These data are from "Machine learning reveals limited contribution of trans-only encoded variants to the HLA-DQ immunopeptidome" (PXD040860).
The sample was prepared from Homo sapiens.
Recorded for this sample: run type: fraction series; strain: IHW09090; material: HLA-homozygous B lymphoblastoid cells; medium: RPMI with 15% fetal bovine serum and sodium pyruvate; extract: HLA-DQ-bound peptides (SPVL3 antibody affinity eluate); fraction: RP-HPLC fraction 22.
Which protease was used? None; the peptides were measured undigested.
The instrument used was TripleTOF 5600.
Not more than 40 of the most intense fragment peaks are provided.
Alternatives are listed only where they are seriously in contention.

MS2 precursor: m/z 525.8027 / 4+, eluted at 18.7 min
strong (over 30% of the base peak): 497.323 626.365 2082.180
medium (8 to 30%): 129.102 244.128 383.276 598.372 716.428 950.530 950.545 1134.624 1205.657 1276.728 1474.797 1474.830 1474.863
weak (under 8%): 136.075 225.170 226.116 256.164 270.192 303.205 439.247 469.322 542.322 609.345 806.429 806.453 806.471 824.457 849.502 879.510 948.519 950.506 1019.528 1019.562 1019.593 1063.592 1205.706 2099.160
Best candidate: RIINEPTAAAIAYGLDKKVG (very strong)
Modified residues: none; Formula: C94H158N26O28; Precursor mass error: +3.7 ppm; Share of listed intensity explained: 52%; Bond coverage: 10 of 19; Order taken from the database: R1-I2, P6-T7, A9-I11, G14-K17, K18-G20
Peak assignments:
- imm. Y, 136.075
- int(DK), 244.128
- int(AAI), 256.164
- b2, 270.192
- y3, 303.205
- b3, 383.276
- b8-H2O++, 439.247
- a4, 469.322
- b4, 497.323
- a5, 598.372
- b5-NH3, 609.345
- b5, 626.365
- y7, 716.428
- b7-H2O, 806.453
- b7, 824.457
- y8, 879.510
- b9-H2O, 948.519
- y9, 950.530
- b10-H2O, 1019.562
- y12, 1205.706
- y13, 1276.728
- y15, 1474.830